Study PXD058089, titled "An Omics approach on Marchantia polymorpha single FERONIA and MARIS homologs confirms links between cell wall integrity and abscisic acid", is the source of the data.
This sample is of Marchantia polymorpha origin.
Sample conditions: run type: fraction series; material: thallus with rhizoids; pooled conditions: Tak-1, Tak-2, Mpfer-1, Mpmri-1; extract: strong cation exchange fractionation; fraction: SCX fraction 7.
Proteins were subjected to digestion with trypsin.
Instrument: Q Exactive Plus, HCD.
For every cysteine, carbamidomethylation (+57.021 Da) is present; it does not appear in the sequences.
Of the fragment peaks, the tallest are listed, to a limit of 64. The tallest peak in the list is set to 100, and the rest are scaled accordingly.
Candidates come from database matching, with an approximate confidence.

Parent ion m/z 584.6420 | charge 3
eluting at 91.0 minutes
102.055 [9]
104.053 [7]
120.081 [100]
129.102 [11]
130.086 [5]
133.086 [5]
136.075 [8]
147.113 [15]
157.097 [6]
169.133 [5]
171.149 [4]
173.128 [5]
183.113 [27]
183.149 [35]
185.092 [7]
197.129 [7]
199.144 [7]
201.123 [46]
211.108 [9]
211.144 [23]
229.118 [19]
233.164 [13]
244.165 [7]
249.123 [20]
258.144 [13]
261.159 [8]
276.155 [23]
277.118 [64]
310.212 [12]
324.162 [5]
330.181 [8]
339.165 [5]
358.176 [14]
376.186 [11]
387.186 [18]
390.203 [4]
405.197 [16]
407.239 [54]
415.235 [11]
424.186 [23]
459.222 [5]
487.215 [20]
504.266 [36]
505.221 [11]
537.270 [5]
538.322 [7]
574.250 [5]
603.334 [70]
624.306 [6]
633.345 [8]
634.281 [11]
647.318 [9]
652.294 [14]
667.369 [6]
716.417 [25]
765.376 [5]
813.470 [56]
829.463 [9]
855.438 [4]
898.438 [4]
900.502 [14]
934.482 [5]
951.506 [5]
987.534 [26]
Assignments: a1 at 102.06, immonium F at 120.08, y1-H2O at 129.10, y1-NH3 at 130.09, y1 at 147.11, int. SP-CO at 157.10, int. VV-CO at 171.15, int. PI-CO at 183.15, int. SP at 185.09, int. VV at 199.14, a2 at 201.12, b2-H2O at 211.11, int. PI at 211.14, b2 at 229.12, int. FL-CO at 233.16, int. FE-CO at 249.12, y2-H2O at 258.14, int. FL at 261.16, y2 at 276.16, int. FE at 277.12, int. PIV at 310.21, b3-H2O at 358.18, b3 at 376.19, y3-H2O at 387.19, int. EFL at 390.20, y3 at 405.20, y7^2+ at 407.24, int. FEF at 424.19, b4-H2O at 487.22, y4 at 504.27, int. FEFL at 537.27, int. PIVVE at 538.32, y5 at 603.33, b5-H2O at 634.28, b5 at 652.29, int. PIVVEE at 667.37, y6 at 716.42, b6 at 765.38, y7 at 813.47, y8 at 900.50, y9 at 987.53
Sequence: EVFEFLSSPIVVEEK
Reliability: confident
PTMs: none
Chemical formula: C82H126N16O26
Calculated mass: 1750.9029 Da
Bond coverage: 12 of 14